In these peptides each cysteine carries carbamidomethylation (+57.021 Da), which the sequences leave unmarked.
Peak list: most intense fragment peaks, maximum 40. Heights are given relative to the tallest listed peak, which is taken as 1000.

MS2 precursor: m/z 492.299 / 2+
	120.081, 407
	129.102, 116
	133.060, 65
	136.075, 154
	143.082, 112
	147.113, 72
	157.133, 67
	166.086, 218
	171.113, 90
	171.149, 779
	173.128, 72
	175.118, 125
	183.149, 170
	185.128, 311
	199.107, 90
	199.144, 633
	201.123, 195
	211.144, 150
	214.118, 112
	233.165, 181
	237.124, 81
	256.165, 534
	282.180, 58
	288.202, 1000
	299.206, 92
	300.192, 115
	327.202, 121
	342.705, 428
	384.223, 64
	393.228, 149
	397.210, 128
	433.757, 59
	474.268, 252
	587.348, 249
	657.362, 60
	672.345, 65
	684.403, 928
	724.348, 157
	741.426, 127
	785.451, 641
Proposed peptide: VVTPIADIR
ID confidence: confident
Modified residues: none | Elemental formula: C44H78N12O13 | Calculated monoisotopic mass: 982.5811 Da | Intensity explained: 72% | From protein: Alpha-adducin (Add1, A0A2B4SGI5) | Protein positions: 99-107 | Organism: Stylophora pistillata | Precursor neutral mass: 982.583 Da | Peptide ends: one end was not made by the enzyme | Stretches of unproven order: A6-D7
Identified fragments:
288.202	y2
684.403	y6
171.149	a2
785.451	y7
199.144	b2
342.705	y6²⁺
185.128	internal IA
474.268	y4
587.348	y5
201.123	internal VT
183.149	internal PI-CO
211.144	internal PI
393.228	y7²⁺
397.210	internal PIAD
175.118	y1
300.192	b3
199.107	internal TP
171.113	internal TP-CO
173.128	internal VT-CO
157.133	internal IA-CO
384.223	y7-H2O²⁺
433.757	y8-H2O²⁺
282.180	b3-H2O

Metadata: Proteolysis: trypsin. Precursors were fragmented using HCD.